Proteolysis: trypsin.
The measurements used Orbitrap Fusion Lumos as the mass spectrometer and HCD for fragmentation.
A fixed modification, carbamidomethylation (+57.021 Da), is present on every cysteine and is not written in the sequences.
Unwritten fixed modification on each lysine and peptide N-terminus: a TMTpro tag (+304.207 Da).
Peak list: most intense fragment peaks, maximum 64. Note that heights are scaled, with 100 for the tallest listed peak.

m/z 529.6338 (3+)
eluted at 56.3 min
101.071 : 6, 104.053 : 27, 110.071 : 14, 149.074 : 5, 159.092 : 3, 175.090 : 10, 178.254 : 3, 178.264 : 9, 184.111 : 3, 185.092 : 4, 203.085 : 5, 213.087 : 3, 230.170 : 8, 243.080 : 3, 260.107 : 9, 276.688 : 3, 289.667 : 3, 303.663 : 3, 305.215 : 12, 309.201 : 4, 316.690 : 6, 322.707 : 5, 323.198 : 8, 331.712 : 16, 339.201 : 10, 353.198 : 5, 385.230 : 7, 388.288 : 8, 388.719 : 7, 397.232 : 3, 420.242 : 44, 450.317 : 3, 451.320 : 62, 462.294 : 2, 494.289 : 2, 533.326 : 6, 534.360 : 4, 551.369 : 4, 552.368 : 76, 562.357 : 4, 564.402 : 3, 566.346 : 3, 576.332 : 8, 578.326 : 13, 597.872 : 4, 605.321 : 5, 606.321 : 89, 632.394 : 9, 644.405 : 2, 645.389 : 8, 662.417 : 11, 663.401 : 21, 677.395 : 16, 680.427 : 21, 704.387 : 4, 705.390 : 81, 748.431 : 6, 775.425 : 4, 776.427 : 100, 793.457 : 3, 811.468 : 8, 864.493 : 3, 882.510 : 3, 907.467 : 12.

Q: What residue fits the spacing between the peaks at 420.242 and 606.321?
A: The separation is 186.079, consistent with tryptophan (W) at residue mass 186.079.

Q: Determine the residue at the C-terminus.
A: K = lysine.

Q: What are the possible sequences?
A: DWVAMQTK
Confidence: 0.99

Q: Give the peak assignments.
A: b4 at 776.427, b2 at 606.321, b3 at 705.390, y2 at 552.368, y1 at 451.320, b1 at 420.242, imm(M) at 104.053, y3 at 680.427, y3-NH3 at 663.401, a3 at 677.395, y3-H2O++ at 331.712, a2 at 578.326, b5 at 907.467, intact tag at 305.215, y3-H2O at 662.417, int. AM-CO at 175.090, int. MQ at 260.107, y4 at 811.468, imm(Q) at 101.071, a4 at 748.431, int. AM at 203.085, y2-H2O at 534.360, y2++ at 276.688, y5 at 882.510, imm(W) at 159.092, y5-H2O at 864.493, y4-H2O++ at 397.232, y4-H2O at 793.457

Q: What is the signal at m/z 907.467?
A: The ion at m/z 907.467 is b5, corresponding to the first 5 residues (DWVAM), charge 1+.